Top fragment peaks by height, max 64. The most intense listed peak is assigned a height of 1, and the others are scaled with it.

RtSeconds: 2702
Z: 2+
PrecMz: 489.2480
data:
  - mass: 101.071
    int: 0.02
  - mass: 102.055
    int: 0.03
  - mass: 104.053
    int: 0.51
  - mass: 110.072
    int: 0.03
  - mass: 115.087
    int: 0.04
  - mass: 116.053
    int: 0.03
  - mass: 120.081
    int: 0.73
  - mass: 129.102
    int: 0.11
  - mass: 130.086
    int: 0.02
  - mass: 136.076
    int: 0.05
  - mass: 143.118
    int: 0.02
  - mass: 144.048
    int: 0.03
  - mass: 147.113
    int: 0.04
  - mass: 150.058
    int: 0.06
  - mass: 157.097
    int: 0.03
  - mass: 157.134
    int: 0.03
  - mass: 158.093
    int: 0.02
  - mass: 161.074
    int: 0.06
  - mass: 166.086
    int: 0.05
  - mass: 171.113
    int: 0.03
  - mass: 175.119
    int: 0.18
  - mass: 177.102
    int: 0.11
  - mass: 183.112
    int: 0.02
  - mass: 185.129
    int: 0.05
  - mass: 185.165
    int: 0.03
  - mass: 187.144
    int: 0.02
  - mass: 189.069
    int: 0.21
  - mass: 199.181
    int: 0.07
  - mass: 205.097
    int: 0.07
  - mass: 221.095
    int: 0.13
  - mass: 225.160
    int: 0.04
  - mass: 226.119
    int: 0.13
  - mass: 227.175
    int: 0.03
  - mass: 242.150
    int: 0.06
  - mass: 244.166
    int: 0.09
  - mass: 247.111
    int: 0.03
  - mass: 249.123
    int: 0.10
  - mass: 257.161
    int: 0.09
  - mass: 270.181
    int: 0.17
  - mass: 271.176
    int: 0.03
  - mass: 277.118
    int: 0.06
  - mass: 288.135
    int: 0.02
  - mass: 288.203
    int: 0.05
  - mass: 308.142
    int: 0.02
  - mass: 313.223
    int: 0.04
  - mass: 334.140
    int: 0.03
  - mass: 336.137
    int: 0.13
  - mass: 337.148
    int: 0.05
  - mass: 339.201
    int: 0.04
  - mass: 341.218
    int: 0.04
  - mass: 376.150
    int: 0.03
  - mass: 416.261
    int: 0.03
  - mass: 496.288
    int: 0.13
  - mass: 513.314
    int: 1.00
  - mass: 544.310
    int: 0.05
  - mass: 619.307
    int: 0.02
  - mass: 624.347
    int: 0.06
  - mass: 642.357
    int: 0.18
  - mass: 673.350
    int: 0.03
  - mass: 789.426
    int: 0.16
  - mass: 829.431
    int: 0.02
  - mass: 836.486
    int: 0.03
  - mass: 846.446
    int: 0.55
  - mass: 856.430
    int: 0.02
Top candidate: MFGEPQLR
Est. probability: 60%
Alternative assignments: MGFPEQLR (10%); MFGPEQLR (5%); other (25%)
Two adjacent residues could be the other way round.
Observed mass: 976.481 Da
What each peak is, taking the likeliest candidate: {"513.314": "y4+", "120.081": "imm. F", "846.446": "y7+", "104.053": "imm. M", "642.357": "y5+", "175.119": "y1+", "496.288": "y4-NH3+", "336.137": "b3+", "226.119": "int PQ", "177.102": "int FG-CO", "257.161": "y4++", "205.097": "int FG", "624.347": "y5-H2O+", "242.150": "int QL", "288.203": "y2+", "339.201": "int PQL", "416.261": "y3+", "102.055": "imm. E", "271.176": "y2-NH3+", "334.140": "int FGE", "101.071": "imm. Q", "308.142": "a3+", "158.093": "y1-NH3+"}

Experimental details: Taxonomy: Drosophila melanogaster. Digestion protease: trypsin. MS/MS on Q Exactive, fragmentation by HCD.